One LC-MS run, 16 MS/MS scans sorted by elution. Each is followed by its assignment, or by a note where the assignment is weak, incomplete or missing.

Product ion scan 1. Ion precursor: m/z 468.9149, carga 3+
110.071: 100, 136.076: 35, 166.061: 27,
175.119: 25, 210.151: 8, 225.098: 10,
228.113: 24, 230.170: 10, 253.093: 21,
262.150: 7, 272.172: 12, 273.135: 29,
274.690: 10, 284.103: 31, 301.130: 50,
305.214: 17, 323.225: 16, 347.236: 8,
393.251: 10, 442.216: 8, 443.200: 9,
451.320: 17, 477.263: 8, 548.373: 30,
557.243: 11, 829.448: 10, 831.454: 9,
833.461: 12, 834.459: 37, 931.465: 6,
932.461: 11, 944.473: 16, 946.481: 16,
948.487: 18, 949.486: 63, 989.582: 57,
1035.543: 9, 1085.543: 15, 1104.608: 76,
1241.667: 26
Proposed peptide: YHDGNRNPK[TMTpro]
Posterior probability: 98%
Elemental formula: C54[13C]7H94N18[15N]2O18; Mass error: -0.1 ppm; Intensity explained: 54%; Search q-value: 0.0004
Matched peaks: 110.071 Imm-H | 136.076 Imm-Y | 225.098 int. HD-CO | 253.093 int. HD | 273.135 a2 | 274.690 y2++ | 301.130 b2 | 305.214 intact tag | 442.216 int. GNRN | 443.200 int. DGNR | 451.320 y1 | 548.373 y2 | 989.582 y6 | 1104.608 y7 | 1241.667 y8

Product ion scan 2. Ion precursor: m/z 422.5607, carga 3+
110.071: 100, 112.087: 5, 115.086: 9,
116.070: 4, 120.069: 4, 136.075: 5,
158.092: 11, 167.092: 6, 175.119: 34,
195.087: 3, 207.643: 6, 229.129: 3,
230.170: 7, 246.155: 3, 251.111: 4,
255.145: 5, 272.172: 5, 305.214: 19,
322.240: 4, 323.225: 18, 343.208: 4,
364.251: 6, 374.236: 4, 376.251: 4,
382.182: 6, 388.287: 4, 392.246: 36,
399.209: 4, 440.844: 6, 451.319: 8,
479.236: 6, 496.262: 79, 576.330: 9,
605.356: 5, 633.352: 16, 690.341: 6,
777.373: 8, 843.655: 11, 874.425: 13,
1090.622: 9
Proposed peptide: [TMTpro]-SPSGHPH[Oxidation]AR
Posterior probability: 75%
Alternatives: other [25%]
Matched peaks: 110.071 Imm-H | 112.087 Imm-R-NH3 | 158.092 y1-NH3 | 167.092 int. GH-CO | 175.119 y1 | 195.087 int. GH | 229.129 y2-NH3 | 246.155 y2 | 251.111 int. PH[Oxidation] | 305.214 intact tag | 364.251 a1 | 382.182 y3-NH3 | 392.246 b1 | 399.209 y3 | 479.236 y4-NH3 | 496.262 y4 | 576.330 b3 | 605.356 a4 | 633.352 b4 | 690.341 y6 | 777.373 y7 | 874.425 y8

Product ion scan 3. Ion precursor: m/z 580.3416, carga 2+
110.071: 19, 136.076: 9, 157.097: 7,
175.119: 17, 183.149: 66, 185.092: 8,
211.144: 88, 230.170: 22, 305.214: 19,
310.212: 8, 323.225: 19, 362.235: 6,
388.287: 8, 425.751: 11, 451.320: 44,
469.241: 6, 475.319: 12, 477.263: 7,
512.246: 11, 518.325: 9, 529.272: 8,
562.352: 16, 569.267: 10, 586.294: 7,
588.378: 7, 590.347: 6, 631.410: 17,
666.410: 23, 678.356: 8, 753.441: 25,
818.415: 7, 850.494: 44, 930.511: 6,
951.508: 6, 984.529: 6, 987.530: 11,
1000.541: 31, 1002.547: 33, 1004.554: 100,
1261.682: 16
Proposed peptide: [TMTpro]-GLVGPP[Oxidation]GSR
Posterior probability: 35%
Alternatives: other [65%]
Matched peaks: 175.119 y1 | 305.214 intact tag | 362.235 b1 | 475.319 b2 | 512.246 y5-NH3 | 529.272 y5 | 569.267 y6-NH3 | 586.294 y6 | 631.410 b4

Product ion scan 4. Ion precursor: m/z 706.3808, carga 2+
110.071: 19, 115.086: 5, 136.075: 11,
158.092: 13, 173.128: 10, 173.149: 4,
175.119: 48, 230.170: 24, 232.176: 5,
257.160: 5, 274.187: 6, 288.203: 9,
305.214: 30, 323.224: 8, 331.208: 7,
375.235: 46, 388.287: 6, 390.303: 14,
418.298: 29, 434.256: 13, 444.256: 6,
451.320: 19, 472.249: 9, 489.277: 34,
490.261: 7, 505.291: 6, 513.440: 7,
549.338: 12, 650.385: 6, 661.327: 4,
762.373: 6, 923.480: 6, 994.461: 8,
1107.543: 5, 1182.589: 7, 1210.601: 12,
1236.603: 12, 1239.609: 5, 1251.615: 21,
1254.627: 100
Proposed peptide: [TMTpro]-LMTTGN[Deamidated]NTVR
Posterior probability: 95%
Elemental formula: C52[13C]7H103N15[15N]2O20S; Mass error: +0.6 ppm; Intensity explained: 46%; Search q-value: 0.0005
Matched peaks: 158.092 y1-NH3 | 175.119 y1 | 257.160 y2-NH3 | 274.187 y2 | 305.214 intact tag | 375.235 y3 | 390.303 a1 | 418.298 b1 | 472.249 y4-NH3 | 489.277 y4 | 549.338 b2 | 650.385 b3 | 661.327 y6 | 762.373 y7 | 923.480 b6 | 994.461 y9

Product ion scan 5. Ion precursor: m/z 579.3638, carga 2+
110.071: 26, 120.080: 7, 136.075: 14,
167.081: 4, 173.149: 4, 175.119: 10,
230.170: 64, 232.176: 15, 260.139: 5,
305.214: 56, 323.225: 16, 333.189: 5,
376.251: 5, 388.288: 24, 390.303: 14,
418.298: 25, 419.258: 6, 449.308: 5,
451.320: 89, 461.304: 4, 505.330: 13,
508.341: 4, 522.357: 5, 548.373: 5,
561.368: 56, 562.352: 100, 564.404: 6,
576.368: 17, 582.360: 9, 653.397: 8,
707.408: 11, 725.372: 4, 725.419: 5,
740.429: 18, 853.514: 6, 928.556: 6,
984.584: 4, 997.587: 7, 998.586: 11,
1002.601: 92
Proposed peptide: no peptide assigned

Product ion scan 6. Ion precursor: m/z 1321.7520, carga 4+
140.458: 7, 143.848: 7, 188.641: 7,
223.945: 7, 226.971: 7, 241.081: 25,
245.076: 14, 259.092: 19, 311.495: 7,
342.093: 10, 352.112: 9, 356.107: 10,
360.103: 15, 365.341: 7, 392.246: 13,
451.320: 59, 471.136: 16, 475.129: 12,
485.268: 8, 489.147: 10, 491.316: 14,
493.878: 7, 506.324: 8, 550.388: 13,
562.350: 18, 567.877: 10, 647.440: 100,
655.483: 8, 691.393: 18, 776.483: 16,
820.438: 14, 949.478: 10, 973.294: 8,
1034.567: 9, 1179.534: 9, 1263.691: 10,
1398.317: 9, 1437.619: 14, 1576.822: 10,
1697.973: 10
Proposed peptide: [TMTpro]-SLGEVNFTATAEALQSPELC[Carbamidomethyl]GNK[TMTpro]LTEVPALVHK[TMTpro]DTVVK[TMTpro] at M+1
Posterior probability: 50%
Alternatives: other [50%]
Matched peaks: 392.246 b1 | 451.320 y1 | 550.388 y2 | 562.350 b3 | 647.440 int. K[TMTpro]LT | 691.393 b4 | 776.483 int. K[TMTpro]LTE

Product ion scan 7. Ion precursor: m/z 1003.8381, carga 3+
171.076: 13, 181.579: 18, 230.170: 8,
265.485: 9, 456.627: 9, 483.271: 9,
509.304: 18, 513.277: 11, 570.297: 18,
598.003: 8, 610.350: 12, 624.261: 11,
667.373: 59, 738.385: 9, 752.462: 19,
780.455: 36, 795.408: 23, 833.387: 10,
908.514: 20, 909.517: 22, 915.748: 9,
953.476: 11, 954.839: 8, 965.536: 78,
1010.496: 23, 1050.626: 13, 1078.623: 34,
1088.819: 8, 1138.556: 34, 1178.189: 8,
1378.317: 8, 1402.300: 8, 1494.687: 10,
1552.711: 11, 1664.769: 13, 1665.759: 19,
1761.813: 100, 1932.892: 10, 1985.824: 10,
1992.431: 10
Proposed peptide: [TMTpro]-GFTGLQGLP[Oxidation]GPP[Oxidation]GPSGDQGASGPAGPSGPR
Posterior probability: 65%
Alternatives: other [35%]
Matched peaks: 171.076 int. P[Oxidation]G | 509.304 b2 | 513.277 y5 | 570.297 y6 | 610.350 b3 | 667.373 b4 | 738.385 y8 | 752.462 a5 | 780.455 b5 | 795.408 y9 | 908.514 b6 | 909.517 b6 13C | 953.476 y11 | 965.536 b7 | 1010.496 y12 | 1050.626 a8 | 1078.623 b8 | 1138.556 y13 | 1494.687 y17 | 1664.769 y19 | 1665.759 y19 13C | 1761.813 y20

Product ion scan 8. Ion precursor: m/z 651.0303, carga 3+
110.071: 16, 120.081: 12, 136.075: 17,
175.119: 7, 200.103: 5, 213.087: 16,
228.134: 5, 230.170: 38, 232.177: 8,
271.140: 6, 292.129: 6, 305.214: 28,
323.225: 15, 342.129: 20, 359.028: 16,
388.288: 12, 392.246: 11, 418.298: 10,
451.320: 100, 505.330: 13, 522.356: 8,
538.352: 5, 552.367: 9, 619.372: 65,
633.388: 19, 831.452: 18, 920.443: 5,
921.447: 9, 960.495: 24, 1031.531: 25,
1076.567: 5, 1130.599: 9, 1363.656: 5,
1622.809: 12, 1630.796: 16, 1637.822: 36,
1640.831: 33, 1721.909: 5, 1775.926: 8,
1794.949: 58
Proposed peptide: [TMTpro]-TLQLDNNFEVK[TMTpro] + a sodium ion in place of a proton (+21.982 Da) (site open)
Posterior probability: 25%
Alternatives: [TMTpro]-SIC[Carbamidomethyl]AEAALC[Carbamidomethyl]ALRRR [5%]; other [70%]
Different peptides fit this precursor.
Matched peaks (top candidate): 120.081 Imm-F | 305.214 intact tag | 451.320 y1 | 831.452 y4-NH3 | 1076.567 y6

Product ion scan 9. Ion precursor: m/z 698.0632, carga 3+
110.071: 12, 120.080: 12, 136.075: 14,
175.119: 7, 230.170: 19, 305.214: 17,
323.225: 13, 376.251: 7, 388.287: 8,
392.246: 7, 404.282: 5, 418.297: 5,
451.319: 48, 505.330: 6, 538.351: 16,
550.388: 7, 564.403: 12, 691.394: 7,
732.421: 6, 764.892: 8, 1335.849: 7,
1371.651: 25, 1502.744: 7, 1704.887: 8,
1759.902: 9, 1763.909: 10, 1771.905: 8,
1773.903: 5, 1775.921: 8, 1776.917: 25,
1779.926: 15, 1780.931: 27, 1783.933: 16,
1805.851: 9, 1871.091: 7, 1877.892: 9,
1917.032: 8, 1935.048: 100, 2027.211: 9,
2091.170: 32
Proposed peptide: [TMTpro]-SLGETQLALSSDLK[TMTpro], carrying a sodium ion in place of a proton (+21.982 Da) at an undetermined site
Posterior probability: 40%
Alternatives: other [60%]
Matched peaks: 305.214 intact tag | 392.246 b1 | 451.319 y1 | 505.330 b2 | 564.403 y2 | 691.394 b4

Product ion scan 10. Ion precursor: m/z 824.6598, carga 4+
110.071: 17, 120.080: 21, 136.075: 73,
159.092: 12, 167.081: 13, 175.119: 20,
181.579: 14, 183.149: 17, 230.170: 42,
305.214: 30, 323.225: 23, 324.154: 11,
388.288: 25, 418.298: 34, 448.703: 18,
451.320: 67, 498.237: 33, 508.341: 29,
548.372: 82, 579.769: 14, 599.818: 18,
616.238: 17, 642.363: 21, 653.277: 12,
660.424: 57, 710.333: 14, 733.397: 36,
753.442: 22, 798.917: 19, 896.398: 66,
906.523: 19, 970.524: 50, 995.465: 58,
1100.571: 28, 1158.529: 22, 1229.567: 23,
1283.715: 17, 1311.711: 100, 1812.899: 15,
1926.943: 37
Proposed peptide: [TMTpro]-LLEYM[Oxidation]PLPPEEAEN[Deamidated]GENAGNEEPK[TMTpro]
Posterior probability: 40%
Alternatives: [TMTpro]-LLEYM[Oxidation]PLPPEEAENGEN[Deamidated]AGNEEPK[TMTpro] [10%]; [TMTpro]-LLEYM[Oxidation]PLPPEEAENGENAGN[Deamidated]EEPK[TMTpro] [5%]; other [45%]
Matched peaks (top candidate): 136.075 Imm-Y | 305.214 intact tag | 324.154 int. PPE | 418.298 b1 | 451.320 y1 | 548.372 y2 | 653.277 int. PPEEAE | 660.424 b3 | 906.523 b5-CH4SO | 970.524 b5

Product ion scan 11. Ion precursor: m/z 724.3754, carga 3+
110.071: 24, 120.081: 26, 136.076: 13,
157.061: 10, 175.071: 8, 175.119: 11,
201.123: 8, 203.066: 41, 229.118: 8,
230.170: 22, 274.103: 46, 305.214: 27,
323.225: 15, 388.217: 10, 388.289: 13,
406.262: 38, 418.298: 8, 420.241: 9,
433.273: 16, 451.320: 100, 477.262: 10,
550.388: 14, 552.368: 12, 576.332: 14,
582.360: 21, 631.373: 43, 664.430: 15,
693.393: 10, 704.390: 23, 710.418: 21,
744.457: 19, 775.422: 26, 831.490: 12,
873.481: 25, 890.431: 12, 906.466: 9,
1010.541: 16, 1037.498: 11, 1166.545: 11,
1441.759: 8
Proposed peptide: SDALETLGFLNHYQMK[TMTpro]
Posterior probability: 99%
Elemental formula: C91[13C]7H152N22[15N]2O29S; Mass error: -0.4 ppm; Intensity explained: 49%; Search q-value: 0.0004
Matched peaks: 110.071 Imm-H | 120.081 Imm-F | 136.076 Imm-Y | 175.071 a2 | 203.066 b2 | 274.103 b3 | 305.214 intact tag | 451.320 y1 | 582.360 y2 | 693.393 y3-NH3 | 710.418 y3 | 873.481 y4 | 1010.541 y5 | 1441.759 y9

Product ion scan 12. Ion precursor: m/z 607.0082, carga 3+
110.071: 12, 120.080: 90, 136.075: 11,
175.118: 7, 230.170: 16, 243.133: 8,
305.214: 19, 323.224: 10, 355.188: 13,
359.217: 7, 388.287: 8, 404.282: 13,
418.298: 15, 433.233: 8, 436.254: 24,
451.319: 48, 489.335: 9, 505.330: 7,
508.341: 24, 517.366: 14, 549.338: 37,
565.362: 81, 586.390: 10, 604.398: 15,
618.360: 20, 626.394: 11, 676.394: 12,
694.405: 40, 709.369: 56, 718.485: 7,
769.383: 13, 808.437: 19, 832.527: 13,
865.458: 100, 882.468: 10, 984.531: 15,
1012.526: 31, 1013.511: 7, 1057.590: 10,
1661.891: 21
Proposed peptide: [TMTpro]-MIC[Carbamidomethyl]VGFLEGGK[TMTpro]
Posterior probability: 99%
Elemental formula: C69[13C]14H137N15[15N]4O21S2; Mass error: -0.1 ppm; Intensity explained: 68%; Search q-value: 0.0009
Matched peaks: 120.080 Imm-F | 243.133 int. LE | 305.214 intact tag | 436.254 b1 | 451.319 y1 | 508.341 y2 | 549.338 b2 | 565.362 y3 | 676.394 y4-H2O | 694.405 y4 | 709.369 b3 | 808.437 b4 | 865.458 b5 | 984.531 a6 | 1012.526 b6

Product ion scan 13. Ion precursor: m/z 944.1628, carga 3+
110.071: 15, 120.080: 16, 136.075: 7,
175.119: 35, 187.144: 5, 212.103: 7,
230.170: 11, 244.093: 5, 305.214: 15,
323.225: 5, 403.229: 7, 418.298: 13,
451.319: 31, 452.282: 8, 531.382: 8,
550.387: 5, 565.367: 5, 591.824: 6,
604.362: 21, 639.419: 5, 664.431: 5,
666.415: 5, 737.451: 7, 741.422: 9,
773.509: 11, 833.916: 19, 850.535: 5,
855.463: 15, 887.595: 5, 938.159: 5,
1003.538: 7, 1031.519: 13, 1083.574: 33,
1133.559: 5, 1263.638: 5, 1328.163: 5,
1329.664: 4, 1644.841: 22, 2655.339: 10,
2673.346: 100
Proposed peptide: [TMTpro]-FLTALAQDGVINEEALSVTELDR + a sodium ion in place of a proton (+21.982 Da) (site open)
Posterior probability: 40%
Alternatives: other [60%]
Matched peaks: 120.080 Imm-F | 175.119 y1 | 305.214 intact tag | 403.229 y3 | 452.282 b1 | 565.367 b2 | 666.415 b3 | 737.451 b4 | 833.916 y15++ | 850.535 b5 | 938.159 precursor-H2O+++ | 1003.538 y9 | 1133.559 y21++

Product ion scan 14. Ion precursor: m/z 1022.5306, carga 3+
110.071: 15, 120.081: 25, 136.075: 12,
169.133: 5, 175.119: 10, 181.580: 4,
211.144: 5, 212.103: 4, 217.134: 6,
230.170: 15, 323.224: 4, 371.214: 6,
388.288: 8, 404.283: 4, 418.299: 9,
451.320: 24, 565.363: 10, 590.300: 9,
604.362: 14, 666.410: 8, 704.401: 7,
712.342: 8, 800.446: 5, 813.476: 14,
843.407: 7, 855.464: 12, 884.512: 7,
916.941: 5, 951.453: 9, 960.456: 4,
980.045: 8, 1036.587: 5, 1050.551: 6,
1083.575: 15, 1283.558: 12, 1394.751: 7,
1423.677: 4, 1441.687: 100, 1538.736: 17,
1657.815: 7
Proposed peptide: [TMTpro]-RQDATSSEFDPFFSLFAFTNK[TMTpro] at M+2
Posterior probability: 99%
Elemental formula: C129[13C]14H209N29[15N]4O41; Intensity explained: 58%; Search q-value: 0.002
Matched peaks: 120.081 Imm-F | 451.320 y1 | 565.363 y2 | 590.300 b8++ | 666.410 y3 | 704.401 b3 | 712.342 b10-H2O++ | 813.476 y4 | 843.407 b12++ | 884.512 y5 | 916.941 b13++ | 951.453 b14-H2O++ | 960.456 b14++ | 1050.551 b7 | 1423.677 b10-H2O | 1441.687 b10 | 1538.736 b11

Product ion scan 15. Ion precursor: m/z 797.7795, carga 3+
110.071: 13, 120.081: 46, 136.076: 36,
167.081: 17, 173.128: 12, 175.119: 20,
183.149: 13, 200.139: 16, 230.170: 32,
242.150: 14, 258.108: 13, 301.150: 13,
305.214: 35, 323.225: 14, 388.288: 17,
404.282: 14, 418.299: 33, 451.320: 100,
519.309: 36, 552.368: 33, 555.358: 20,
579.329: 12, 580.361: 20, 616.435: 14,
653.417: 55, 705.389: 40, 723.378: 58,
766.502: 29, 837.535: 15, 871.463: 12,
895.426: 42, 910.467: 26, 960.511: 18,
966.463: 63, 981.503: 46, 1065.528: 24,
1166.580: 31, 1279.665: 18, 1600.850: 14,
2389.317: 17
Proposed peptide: NLQEQVMAVTAQIQALTTK[TMTpro]
Posterior probability: 90%
Elemental formula: C97[13C]7H180N26[15N]2O33S; Mass error: +0.1 ppm; Intensity explained: 27%; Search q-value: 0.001
Matched peaks: 200.139 a2 | 301.150 int. TAQ | 305.214 intact tag | 451.320 y1 | 552.368 y2 | 653.417 y3 | 766.502 y4 | 837.535 y5

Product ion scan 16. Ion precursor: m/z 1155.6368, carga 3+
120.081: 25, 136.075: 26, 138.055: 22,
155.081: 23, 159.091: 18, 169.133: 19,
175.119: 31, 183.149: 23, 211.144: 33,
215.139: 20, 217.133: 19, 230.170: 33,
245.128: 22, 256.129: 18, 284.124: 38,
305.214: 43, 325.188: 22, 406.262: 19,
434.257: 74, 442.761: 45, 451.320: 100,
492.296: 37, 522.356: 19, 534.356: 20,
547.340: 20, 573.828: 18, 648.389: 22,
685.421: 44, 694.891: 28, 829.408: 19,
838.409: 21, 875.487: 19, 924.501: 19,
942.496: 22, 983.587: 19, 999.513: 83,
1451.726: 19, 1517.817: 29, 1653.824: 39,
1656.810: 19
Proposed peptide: [TMTpro]-THLIDVYLEELTTVGGAELLADQN[Deamidated]LK[TMTpro]
Posterior probability: 40%
Alternatives: [TMTpro]-THLIDVYLEELTTVGGAELLADQ[Deamidated]NLK[TMTpro] [35%]; other [25%]
Matched peaks (top candidate): 136.075 Imm-Y | 305.214 intact tag | 406.262 b1 | 442.761 b5++ | 451.320 y1 | 492.296 b6++ | 573.828 b7++ | 694.891 b9++ | 983.587 b6 | 1517.817 b10

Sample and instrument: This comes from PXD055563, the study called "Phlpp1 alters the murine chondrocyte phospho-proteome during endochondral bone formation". The analysed material came from Mus musculus. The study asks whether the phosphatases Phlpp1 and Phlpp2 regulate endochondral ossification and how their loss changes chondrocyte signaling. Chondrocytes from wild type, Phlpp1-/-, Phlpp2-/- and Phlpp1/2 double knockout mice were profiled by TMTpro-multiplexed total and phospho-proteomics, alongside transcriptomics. Sample details: material: chondrocytes; extract: total protein (unenriched); fraction: 06. The protein sample was treated with trypsin for digestion. Instrument | Orbitrap Fusion Lumos.